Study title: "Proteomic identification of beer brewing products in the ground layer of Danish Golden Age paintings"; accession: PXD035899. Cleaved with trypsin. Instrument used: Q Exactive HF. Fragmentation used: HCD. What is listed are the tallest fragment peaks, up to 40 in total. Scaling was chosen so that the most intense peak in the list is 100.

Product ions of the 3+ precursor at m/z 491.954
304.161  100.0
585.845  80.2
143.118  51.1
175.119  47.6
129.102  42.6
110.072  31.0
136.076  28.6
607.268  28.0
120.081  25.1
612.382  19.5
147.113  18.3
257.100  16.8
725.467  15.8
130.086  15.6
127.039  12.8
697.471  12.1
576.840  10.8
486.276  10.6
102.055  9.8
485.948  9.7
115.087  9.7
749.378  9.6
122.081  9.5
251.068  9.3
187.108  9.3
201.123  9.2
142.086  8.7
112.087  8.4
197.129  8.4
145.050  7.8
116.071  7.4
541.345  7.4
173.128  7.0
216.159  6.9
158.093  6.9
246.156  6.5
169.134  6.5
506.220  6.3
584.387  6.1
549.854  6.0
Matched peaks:
175.119: y1 +R
304.161: y2 +E
506.220: y4 +SD
607.268: y5 +T
749.378: y6 +K(me)
541.345: b5
612.382: b6 +A
725.467: b7 +L
585.845: b11^2
158.093: y1-NH3
120.081: b2-NH3^2
576.840: b11-H2O^2
584.387: a6
697.471: a7
485.948: parent-H2O^3
486.276: parent-NH3^3
102.055: imm(E)
112.087: imm(R-NH3)
Likeliest peptide: RVLTAALK(me)TSDER
Confidence in the match: 0.90
Modified residues: methylation on K8
Molecular formula: C62H112N20O21
Calculated monoisotopic mass: 1472.8311 Da
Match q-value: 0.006
Order not shown by the fragments: R1-A5, S10-D11